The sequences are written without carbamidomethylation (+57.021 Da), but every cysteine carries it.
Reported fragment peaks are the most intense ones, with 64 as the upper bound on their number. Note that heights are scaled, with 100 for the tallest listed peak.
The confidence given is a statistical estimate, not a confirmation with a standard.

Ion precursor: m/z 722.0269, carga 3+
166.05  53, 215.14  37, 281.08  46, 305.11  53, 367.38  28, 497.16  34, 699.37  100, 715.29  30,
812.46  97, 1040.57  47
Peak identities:
  166.05 y1+
  281.08 y2+
  497.16 y4+
  699.37 b7+
  812.46 b8+
  1040.57 b10+
  215.14 IT internal
Best candidate: QAVITGELVEIITGATASEDM(+15.99)
Certainty: 0.90
Modifications: oxidation on M21
Theoretical neutral mass: 2163.0617 Da
Mass error: -1.3 ppm
Bonds covered: 6 of 20

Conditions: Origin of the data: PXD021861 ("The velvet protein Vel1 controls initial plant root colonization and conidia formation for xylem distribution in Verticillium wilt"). In terms of species, the sample is from Verticillium dahliae JR2. The digest was prepared with trypsin. Which instrument? Q Exactive HF. Fragments with a clear isotope pattern were recalculated as singly charged ions.